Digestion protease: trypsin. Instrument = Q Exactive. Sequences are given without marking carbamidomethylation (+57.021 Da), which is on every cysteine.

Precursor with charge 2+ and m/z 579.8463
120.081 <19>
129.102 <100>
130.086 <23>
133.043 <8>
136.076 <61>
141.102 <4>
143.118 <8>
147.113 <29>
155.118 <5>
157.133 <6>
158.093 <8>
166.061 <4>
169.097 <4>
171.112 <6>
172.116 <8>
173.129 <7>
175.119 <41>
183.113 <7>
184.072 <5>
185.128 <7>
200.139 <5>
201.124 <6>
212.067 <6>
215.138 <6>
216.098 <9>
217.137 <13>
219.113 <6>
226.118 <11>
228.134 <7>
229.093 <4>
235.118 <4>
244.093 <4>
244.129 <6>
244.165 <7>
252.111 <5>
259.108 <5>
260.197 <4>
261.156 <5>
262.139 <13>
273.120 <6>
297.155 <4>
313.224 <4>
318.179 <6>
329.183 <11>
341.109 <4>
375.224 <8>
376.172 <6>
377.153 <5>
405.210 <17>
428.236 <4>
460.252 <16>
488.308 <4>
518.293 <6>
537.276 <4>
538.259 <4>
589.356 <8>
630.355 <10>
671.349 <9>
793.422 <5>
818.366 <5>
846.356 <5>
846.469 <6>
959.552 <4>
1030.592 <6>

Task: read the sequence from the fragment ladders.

The precursor sits at m/z 579.8463 with charge 2+, so the neutral mass is 1157.678 Da.

From the C-terminus, the y series, with water plus one proton (19.018) as its origin:
y1 147.113: +128.095 = K
y2 261.156: +114.043 = N
y3 318.179: +57.023 = G
y4 405.210: +87.031 = S
y5 518.293: +113.083 = L/I
y? 846.469: +328.176 = a gap, left open
y? 959.552: +113.083 = L/I
y? 1030.592: +71.040 = A
Going from the last y ion to the whole peptide (MH+): 128.09 = K

The b series goes from the N-terminus, and its starting value is a proton (1.007):
b2 200.139: +199.132 = a gap that fits A + K (order open)
b3 313.224: +113.085 = L/I

That gives KAL<gap 328.176>LSGNK; these steps do not settle the rest. Read L as L or I.

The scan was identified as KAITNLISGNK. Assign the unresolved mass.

Gap 328.176 -> TNL (328.175)
The whole peptide comes to 1157.677 Da, against 1157.678 measured.

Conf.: confident
Explained peaks:
129.102,y1-H2O
130.086,y1-NH3
147.113,y1
183.113,b2-NH3
200.139,b2
244.129,y2-NH3
261.156,y2
313.224,b3
318.179,y3
405.210,y4
518.293,y5
846.469,y8
959.552,y9
1030.592,y10